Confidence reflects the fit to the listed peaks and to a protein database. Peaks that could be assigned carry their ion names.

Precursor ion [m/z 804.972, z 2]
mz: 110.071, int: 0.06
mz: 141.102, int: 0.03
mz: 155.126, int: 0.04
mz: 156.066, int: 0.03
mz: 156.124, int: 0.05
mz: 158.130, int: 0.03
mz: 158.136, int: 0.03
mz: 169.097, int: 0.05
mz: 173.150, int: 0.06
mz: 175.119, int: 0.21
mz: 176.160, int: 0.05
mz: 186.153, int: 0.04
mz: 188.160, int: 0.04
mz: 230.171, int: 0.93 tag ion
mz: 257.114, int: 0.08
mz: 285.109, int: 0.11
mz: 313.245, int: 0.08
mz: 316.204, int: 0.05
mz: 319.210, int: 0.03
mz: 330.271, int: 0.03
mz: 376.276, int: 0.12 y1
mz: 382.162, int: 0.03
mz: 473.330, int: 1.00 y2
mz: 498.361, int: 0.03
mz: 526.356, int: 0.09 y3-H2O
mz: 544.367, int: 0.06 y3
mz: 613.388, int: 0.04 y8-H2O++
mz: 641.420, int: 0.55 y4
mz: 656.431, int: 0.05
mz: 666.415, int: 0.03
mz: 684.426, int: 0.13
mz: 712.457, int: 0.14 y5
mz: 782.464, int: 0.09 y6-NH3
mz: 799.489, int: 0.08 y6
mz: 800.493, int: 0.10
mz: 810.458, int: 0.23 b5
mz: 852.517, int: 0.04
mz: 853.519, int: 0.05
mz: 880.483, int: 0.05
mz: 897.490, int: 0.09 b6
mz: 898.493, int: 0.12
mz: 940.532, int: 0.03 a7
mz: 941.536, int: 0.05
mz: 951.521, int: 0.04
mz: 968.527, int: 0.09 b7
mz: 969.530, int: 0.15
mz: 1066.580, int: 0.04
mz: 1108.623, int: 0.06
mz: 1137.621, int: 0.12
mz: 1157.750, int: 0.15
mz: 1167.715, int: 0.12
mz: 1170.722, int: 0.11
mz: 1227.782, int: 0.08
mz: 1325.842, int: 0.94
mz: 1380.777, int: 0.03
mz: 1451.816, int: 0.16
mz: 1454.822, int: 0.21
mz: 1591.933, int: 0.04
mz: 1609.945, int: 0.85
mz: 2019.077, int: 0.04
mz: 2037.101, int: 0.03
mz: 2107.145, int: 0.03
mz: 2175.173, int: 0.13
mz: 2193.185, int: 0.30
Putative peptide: (ac)-PEPSK(tmt)SAPAPK(tmt) (near certain, 99%)
Modifications: acetylation on the N-terminus, a TMT 6/10/11-plex tag on K5 and a TMT 6/10/11-plex tag on K11
Monoisotopic mass: 1607.9289 Da
Explained intensity: 39%
Backbone bonds with an ion: 6 of 10
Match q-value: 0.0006
Order taken from the database: P1-K5

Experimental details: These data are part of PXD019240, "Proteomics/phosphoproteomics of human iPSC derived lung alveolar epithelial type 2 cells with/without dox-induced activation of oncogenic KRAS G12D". Material from Homo sapiens was analysed. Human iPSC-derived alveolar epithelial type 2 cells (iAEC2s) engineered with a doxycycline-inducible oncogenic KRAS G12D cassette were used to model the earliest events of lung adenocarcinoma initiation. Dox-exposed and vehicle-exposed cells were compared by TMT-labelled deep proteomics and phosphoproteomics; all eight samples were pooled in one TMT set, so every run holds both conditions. Recorded for this sample: strain: iPSC line with NKX2-1 GFP and SFTPC tdTomato reporters; material: iPSC-derived alveolar epithelial type 2 cells; genotype: doxycycline-inducible KRAS G12D in AAVS1; extract: whole proteome; tmt mix: doxycycline vs vehicle. enzyme=trypsin. Spectra from Q Exactive HF-X. The peak lists were processed by MaxQuant, which moves fragments of known charge to their 1+ m/z.